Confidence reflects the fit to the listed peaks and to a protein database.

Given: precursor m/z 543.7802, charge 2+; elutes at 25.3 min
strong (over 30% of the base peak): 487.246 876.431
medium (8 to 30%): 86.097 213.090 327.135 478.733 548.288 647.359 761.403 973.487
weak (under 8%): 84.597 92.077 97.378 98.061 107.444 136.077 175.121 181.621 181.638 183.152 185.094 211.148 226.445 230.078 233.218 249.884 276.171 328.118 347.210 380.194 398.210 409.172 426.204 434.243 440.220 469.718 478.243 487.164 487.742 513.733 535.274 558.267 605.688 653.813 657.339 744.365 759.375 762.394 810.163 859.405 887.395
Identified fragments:
| m/z | ion |
|---|---|
| 86.097 | imm L/I |
| 175.121 | y1+ |
| 183.152 | a2+ |
| 185.094 | int. PD-CO |
| 211.148 | b2+ |
| 213.090 | int. PD |
| 276.171 | y2+ |
| 327.135 | int. PDN |
| 347.210 | y3+ |
| 426.204 | int. PDNV |
| 434.243 | y4+ |
| 440.220 | b4+ |
| 478.243 | y9-H2O++ |
| 478.733 | y9-NH3++ |
| 487.246 | y9++ |
| 535.274 | precursor-NH3++ |
| 548.288 | y5+ |
| 647.359 | y6+ |
| 761.403 | y7+ |
| 859.405 | y8-NH3+ |
| 876.431 | y8+ |
| 973.487 | y9+ |
Candidate sequences:
- IPDNVNSATR (0.99)
Calculated mass: 1085.5465 Da
Precursor error: -0.6 ppm
Matched intensity: 85%
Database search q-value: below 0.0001
Neutral mass: 1085.546 Da
Residues whose order the peaks leave open: none

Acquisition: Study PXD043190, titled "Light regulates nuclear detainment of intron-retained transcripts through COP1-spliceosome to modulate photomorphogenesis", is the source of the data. The material is from Arabidopsis thaliana. The sample was digested using trypsin. Fragment spectra were generated by HCD and measured on Orbitrap Fusion.